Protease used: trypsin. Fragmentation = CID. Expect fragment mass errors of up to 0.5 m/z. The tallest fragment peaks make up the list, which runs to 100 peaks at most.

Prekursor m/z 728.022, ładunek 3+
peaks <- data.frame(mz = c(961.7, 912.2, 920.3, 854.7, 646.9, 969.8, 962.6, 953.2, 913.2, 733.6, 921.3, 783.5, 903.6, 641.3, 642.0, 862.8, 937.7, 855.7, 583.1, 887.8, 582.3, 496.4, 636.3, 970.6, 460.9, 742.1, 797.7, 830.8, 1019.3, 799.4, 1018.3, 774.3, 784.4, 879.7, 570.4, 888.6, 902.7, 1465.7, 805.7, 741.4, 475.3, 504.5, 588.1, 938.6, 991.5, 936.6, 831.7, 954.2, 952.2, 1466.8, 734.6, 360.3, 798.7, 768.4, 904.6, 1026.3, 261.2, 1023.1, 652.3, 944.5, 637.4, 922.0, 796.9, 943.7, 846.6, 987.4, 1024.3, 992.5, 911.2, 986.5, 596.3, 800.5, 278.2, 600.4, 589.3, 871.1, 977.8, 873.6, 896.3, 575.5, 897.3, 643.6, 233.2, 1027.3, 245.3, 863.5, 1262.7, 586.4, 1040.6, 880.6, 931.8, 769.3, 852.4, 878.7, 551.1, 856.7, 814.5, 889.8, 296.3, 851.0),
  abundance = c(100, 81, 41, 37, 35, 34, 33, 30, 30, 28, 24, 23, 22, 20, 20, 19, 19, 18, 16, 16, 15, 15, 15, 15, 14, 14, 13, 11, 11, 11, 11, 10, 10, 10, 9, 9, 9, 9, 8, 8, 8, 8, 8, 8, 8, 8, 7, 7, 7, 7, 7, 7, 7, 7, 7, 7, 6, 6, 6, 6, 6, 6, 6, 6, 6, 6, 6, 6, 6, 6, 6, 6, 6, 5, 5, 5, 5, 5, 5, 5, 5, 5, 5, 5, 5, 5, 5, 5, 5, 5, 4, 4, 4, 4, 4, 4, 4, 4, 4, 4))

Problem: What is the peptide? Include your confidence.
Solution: M[Oxidation]LVDNKPFTEAHFNLMMK
Confidence: near certain, 99%

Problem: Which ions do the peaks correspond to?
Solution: 278.2: y2+; 636.3: y5+; 783.5: y6+; 920.3: y7+; 460.9: y7++; 991.5: y8+; 496.4: y8++; 1465.7: y12+; 733.6: y12++; 797.7: y13++; 854.7: y14++; 912.2: y15++; 961.7: y16++; 360.3: b3+; 475.3: b4+; 814.5: b7+; 596.3: b10++; 1262.7: b11+; 774.3: b13++; 830.8: b14++; 887.8: b15++; 953.2: b16++; 233.2: a2+; 1018.3: y17++ or b17++; 637.4: y5+ iso1; 784.4: y6+ iso1; 921.3: y7+ iso1; 992.5: y8+ iso1; 1466.8: y12+ iso1

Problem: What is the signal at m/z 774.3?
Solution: At m/z 774.3 the ion is b13++, which denotes the first 13 residues (MLVDNKPFTEAHF), charge 2+.

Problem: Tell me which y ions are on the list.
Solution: y2, y5, y6, y7, y8, y12, y13, y14, y15 and y16.

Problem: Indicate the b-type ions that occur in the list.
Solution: b3, b4, b7, b10, b11, b13, b14, b15 and b16.

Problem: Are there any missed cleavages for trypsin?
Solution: No site was missed.